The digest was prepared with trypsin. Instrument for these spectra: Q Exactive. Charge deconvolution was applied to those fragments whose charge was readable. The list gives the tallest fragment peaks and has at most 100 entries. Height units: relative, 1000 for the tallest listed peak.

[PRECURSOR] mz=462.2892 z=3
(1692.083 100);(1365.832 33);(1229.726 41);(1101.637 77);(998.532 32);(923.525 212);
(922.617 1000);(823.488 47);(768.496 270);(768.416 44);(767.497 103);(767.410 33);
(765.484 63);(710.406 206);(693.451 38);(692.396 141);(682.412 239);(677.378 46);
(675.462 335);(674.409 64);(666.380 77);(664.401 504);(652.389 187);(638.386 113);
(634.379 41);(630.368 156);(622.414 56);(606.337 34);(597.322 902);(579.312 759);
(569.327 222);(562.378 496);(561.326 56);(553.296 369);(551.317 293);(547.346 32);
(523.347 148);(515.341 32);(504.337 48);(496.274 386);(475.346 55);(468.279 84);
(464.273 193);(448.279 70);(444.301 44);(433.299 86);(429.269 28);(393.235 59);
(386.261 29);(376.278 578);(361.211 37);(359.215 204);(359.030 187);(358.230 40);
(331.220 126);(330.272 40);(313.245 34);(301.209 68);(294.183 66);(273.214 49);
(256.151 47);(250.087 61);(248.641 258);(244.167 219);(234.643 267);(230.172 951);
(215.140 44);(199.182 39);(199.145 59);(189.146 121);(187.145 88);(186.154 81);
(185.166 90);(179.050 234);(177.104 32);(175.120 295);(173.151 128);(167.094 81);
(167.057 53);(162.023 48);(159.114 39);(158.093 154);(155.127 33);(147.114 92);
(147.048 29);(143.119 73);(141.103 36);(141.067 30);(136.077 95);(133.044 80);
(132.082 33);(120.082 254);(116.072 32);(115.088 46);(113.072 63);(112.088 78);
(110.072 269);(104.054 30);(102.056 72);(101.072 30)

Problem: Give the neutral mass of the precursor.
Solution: The calculation (m/z − 1.00728) × 3 returns 1383.846 Da.

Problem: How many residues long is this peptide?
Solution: Number of residues: 8.

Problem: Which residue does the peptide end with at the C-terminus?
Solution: Lysine, K.

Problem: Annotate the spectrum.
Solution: 376.28 (y1 +K[+229.1629]), 562.38 (y3 +VS), 675.46 (y4 +L), 359.22 (b1 +[+229.1629]-E), 496.27 (b2 +H), 248.64 (b2^2+), 597.32 (b3 +T), 710.41 (b4 +I), 823.49 (b5 +L), 386.26 (y5-17^2+), 579.31 (b3-18), 692.40 (b4-18), 331.22 (a1), 468.28 (a2), 569.33 (a3), 682.41 (a4), 102.06 (E immonium), 110.07 (H immonium), 230.17 (intact tag)

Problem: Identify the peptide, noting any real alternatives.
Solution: [+229.1629]-EHTILVSK[+229.1629]
Estimated probability: 95%
Competing matches: -

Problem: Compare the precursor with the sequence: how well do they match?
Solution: Using the theoretical m/z of 462.2903, one obtains an error of -2.4 ppm.

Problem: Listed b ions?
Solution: b1, b2, b3, b4 and b5.